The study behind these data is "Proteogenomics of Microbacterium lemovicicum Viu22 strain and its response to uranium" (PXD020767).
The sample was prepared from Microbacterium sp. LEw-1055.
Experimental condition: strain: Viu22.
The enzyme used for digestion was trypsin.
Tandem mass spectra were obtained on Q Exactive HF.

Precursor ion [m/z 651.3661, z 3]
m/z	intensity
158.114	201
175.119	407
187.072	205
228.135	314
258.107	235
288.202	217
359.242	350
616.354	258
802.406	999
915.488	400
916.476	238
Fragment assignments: y1 = 175.119 | internal GE = 187.072 | b2 = 228.135 | internal EQ = 258.107 | y2 = 288.202 | y3 = 359.242 | y7 = 802.406 | y8 = 915.488
Best candidate: LNLNLLGEAVLGEQEALR (probable)
Modified residues: none
Explained intensity: 82%
Residues whose order the peaks leave open: L1-N2, L3-V10, G12-E15